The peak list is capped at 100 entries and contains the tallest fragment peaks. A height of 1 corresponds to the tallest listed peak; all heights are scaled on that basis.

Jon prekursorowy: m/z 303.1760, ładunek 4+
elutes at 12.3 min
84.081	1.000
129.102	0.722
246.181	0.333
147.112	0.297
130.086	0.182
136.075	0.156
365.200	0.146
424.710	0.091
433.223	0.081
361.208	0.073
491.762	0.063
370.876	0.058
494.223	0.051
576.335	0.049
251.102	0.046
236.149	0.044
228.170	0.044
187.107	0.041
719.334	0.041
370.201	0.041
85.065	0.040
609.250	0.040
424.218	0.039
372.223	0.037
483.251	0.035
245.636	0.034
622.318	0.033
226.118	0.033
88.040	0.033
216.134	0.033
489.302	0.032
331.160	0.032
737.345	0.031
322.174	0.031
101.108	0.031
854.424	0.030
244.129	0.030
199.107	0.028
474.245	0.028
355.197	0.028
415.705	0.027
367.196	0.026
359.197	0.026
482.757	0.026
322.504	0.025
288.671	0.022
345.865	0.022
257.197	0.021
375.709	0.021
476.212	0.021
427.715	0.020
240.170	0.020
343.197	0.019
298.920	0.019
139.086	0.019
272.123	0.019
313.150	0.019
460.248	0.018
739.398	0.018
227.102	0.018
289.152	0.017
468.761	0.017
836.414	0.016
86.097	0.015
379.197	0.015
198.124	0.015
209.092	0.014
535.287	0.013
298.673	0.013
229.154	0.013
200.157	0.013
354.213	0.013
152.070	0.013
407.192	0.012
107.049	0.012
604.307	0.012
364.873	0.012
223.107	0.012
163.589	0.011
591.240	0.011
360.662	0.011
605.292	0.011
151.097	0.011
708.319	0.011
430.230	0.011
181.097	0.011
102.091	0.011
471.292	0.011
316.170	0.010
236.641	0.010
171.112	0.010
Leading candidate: VKKDYSKDVK
Confidence: high
Other candidates: none found
Mods: none; Formula: C54H92N14O17; Calculated monoisotopic mass: 1208.6765 Da; Error: -1.3 ppm; Intensity explained: 73%; Bonds covered: 9 of 9; Protein: E3 ubiquitin-protein ligase RBBP6 (RBBP6, Q7Z6E9); Protein positions: 1110-1119; Species: Homo sapiens; Measured neutral mass: 1208.675 Da; Order not fixed by the main ion series: none
What each peak is: immonium K-NH3 (84.08), immonium D (88.04), immonium K (101.11), y1-H2O (129.10), y1-NH3 (130.09), immonium Y (136.08), y1 (147.11), b2 (228.17), y2-NH3 (229.15), b4²⁺ (236.15), y4-NH3²⁺ (236.64), y2 (246.18), y5²⁺ (288.67), parent-H2O⁴⁺ (298.67), parent-NH3⁴⁺ (298.92), SKD-H2O internal (313.15), b8³⁺ (322.17), SKD internal (331.16), y3-H2O (343.20), b9³⁺ (355.20), y3 (361.21), y6²⁺ (370.20), y9³⁺ (370.88), KKD internal (372.22), YSK internal (379.20), KDY internal (407.19), y7²⁺ (427.72), SKDV internal (430.23), b4 (471.29), b8-NH3²⁺ (474.25), b8²⁺ (482.76), y8-NH3²⁺ (483.25), y4 (489.30), y8²⁺ (491.76), KDYS internal (494.22), KKDY internal (535.29), y5 (576.34), y6 (739.40), y7-H2O (836.41), y7 (854.42)

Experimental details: The sample was sourced from Homo sapiens. Sample conditions: strain: HEK293T; material: cells. The digest was prepared with trypsin. Fragmentation | HCD.